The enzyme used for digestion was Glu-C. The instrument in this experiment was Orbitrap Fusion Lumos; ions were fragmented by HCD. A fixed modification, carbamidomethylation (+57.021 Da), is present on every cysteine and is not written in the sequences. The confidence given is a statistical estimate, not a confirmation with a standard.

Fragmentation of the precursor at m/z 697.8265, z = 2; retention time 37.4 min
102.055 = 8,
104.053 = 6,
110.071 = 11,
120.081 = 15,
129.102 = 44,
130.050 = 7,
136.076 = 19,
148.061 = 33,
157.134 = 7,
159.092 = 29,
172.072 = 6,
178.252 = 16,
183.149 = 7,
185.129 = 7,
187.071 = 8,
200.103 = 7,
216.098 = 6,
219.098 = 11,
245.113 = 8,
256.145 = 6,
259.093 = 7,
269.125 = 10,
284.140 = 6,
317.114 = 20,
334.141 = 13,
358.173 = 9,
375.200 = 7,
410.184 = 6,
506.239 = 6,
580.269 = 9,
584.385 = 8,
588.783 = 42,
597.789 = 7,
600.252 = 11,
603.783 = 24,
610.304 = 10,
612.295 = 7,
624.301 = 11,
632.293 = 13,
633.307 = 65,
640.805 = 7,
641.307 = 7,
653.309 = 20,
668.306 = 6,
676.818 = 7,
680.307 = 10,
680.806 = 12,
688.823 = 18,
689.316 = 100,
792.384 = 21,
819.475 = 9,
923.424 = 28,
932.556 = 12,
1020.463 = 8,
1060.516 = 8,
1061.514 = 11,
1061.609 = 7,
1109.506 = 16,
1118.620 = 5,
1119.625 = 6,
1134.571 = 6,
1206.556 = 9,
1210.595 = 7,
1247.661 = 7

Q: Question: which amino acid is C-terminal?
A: That is glutamate (E).

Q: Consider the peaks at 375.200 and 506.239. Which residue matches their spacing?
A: The residue mass of methionine (M) is 131.040, which matches the gap of 131.039.

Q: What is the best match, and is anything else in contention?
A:
1. NGPWMRFMRAE 0.99

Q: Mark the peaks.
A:
689.32: precursor-NH3 2+
588.78: b9 2+
148.06: y1
159.09: Imm-W
923.42: y7-NH3
603.78: y9-NH3 2+
792.38: y6-NH3
653.31: y5
688.82: precursor-H2O 2+
1109.51: y8-NH3
120.08: Imm-F
632.29: y10-NH3 2+
219.10: y2
624.30: b10 2+
269.13: b3
1206.56: y9-NH3
358.17: y3-NH3
580.27: b9-NH3 2+
1020.46: b8
102.06: Imm-E
375.20: y3
612.30: y9 2+
641.31: y10 2+ 13C
130.05: y1-H2O
640.81: y10 2+
172.07: b2
256.15: int(PW-CO)
284.14: int(PW)
104.05: Imm-M
506.24: y4

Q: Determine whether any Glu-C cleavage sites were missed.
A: No site was missed.